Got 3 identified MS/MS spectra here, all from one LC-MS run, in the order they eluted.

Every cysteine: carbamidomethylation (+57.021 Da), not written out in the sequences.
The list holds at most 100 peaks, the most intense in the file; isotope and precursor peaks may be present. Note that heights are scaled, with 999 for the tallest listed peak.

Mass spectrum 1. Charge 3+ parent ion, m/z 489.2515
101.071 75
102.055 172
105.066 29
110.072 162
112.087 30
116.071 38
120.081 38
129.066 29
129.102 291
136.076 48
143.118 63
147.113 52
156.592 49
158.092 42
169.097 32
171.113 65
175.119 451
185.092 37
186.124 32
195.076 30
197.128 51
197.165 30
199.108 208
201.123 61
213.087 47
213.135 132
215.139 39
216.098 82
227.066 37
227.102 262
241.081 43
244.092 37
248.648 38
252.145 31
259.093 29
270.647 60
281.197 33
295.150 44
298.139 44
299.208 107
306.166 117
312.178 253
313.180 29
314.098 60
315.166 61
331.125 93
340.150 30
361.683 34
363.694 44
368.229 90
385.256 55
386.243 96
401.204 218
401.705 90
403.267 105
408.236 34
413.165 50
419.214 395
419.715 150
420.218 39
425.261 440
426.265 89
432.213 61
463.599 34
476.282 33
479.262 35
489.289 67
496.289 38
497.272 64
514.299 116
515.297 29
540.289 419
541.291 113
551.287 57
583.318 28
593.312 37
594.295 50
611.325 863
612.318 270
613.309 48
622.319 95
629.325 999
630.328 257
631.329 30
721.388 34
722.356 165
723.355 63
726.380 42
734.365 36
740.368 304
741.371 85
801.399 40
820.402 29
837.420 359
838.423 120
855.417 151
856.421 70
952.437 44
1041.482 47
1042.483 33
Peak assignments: y(1) +R at 175.119 | y(2) +H at 312.178 | y(2)²⁺ at 156.592 | y(3) +L at 425.261 | y(3)²⁺ at 213.135 | y(4) +D at 540.289 | y(4)²⁺ at 270.647 | y(5) +A at 611.325 | y(5)²⁺ at 306.166 | y(6) +E at 740.368 | y(7) +P at 837.420 | y(7)²⁺ at 419.214 | b(2) +KG at 186.124 | b(3) +L at 299.208 | b(4) +S at 386.243 | b(5) +Q at 514.299 | b(6) +D at 629.325 | b(6)²⁺ at 315.166 | b(7) +P at 726.380 | b(7)²⁺ at 363.694 | b(8) +E at 855.417 | b(10) +AD at 1041.482 | y(1)-NH3 at 158.092 | y(2)-NH3 at 295.150 | y(3)-NH3 at 408.236 | y(5)-H2O at 593.312 | y(5)-NH3 at 594.295 | y(6)-H2O at 722.356 | y(6)-H2O²⁺ at 361.683 | b(2)-NH3 at 169.097 | b(3)-H2O at 281.197 | b(4)-H2O at 368.229 | b(5)-H2O at 496.289 | b(5)-NH3 at 497.272 | b(5)-H2O²⁺ at 248.648 | GL-CO internal at 143.118 | GL internal at 171.113 | DP-CO internal at 185.092 | PE-CO internal at 199.108 | LS internal at 201.123 | DP internal at 213.087 | SQ internal at 216.098 | PE internal at 227.102 | QD internal at 244.092 | PEA internal at 298.139 | SQD internal at 331.125 | DPEA internal at 413.165 | imm. Q at 101.071 | imm. E at 102.055 | imm. H at 110.072 | imm. R-NH3 at 112.087 | y(2) M+1 at 313.180 | y(7)²⁺ M+1 at 419.715 | y(7)²⁺ M+2 at 420.218 | y(3) M+1 at 426.265 | b(5) M+1 at 515.297 | y(4) M+1 at 541.291 | b(6) M+1 at 630.328 | b(6) M+2 at 631.329 | y(6)-H2O M+1 at 723.355 | y(6) M+1 at 741.371 | y(7) M+1 at 838.423 | b(8) M+1 at 856.421 | b(10) M+1 at 1042.483
Potential peptides:
* KGLSQDPEADLHR (99%)
PTMs: none
Theoretical neutral mass: 1464.7321 Da
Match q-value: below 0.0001

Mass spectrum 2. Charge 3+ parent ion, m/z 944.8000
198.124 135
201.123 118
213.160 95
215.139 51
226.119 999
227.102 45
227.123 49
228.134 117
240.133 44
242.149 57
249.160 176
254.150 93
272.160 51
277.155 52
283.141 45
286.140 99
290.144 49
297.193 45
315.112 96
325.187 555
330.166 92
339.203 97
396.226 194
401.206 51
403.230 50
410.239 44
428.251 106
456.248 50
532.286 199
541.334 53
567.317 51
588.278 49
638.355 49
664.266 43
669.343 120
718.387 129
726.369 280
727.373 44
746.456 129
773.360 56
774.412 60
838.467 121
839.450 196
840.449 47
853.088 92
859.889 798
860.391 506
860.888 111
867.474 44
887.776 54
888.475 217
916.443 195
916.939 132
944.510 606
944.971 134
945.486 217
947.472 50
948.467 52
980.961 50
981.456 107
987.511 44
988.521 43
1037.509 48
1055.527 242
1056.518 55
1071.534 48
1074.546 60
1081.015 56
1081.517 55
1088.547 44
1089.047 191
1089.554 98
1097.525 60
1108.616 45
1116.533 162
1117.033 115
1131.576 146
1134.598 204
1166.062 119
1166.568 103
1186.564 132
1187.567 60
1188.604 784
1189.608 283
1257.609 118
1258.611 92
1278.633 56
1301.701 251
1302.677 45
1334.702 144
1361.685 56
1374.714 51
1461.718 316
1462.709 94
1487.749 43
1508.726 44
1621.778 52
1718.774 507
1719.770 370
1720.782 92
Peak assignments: y(5) at 532.286 | y(6) +H at 669.343 | y(7) +G at 726.369 | y(8) +L at 839.450 | y(10) +SE at 1055.527 | y(11) +M at 1186.564 | y(12) +A at 1257.609 | y(16) at 1718.774 | y(16)²⁺ at 859.889 | y(17)²⁺ +L at 916.443 | y(18)²⁺ +E at 980.961 | y(19)²⁺ +L at 1037.509 | y(20)²⁺ +S at 1081.015 | y(21)²⁺ +A at 1116.533 | y(22)²⁺ +V at 1166.062 | y(24)²⁺ +PQ at 1278.633 | b(2) +YL at 277.155 | a(2) at 249.160 | ASL-H2O internal at 254.150 | ASL internal at 272.160 | PGC internal at 315.112 | PQV internal at 325.187 | SLE internal at 330.166 | LPQ internal at 339.203 | PQVA internal at 396.226 | ASLE internal at 401.206 | y(7) M+1 at 727.373 | y(8) M+1 at 840.449 | y(16)²⁺ M+1 at 860.391 | y(16)²⁺ M+2 at 860.888 | y(17)²⁺ M+1 at 916.939 | y(18)²⁺ M+1 at 981.456 | y(20)²⁺ M+1 at 1081.517 | y(21)²⁺ M+1 at 1117.033 | y(22)²⁺ M+1 at 1166.568 | y(11) M+1 at 1187.567 | y(12) M+1 at 1258.611 | y(16) M+1 at 1719.770 | y(16) M+2 at 1720.782
Potential peptides:
* YLPQVASLELPGCFAMSELGHGSNVR (99%)
PTMs: only the fixed ones
Theoretical neutral mass: 2831.3735 Da
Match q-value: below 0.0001

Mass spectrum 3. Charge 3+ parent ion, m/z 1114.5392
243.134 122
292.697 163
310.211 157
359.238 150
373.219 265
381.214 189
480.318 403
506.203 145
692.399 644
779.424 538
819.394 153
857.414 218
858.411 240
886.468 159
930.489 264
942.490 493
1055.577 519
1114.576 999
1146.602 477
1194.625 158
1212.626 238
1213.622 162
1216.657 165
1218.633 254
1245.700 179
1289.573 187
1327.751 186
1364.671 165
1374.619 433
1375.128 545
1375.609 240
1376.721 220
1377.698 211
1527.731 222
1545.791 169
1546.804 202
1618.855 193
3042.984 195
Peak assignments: y(3) +SFK at 381.214 | y(6) +PTL at 692.399 | y(7) +S at 779.424 | y(8) +Y at 942.490 | y(9) +L at 1055.577 | y(10) +Y at 1218.633 | y(12) +GT at 1376.721 | y(14) +LE at 1618.855 | y(26)²⁺ at 1364.671
Potential peptides:
* AGWGQNFGSTGGGTFLGQLEGTYLYSPTLSFK (90%)
PTMs: none
Theoretical neutral mass: 3340.6041 Da
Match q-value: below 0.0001

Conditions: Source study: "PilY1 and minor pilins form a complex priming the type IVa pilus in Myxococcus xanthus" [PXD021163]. Material from Myxococcus xanthus DK 1622 was analysed. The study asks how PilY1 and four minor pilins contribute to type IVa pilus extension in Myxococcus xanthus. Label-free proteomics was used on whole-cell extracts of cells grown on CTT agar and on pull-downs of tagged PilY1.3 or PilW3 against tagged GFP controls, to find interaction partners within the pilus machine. The sample: strain: DK1622 derivative. Protein cleavage by trypsin. Spectrometer: Q Exactive.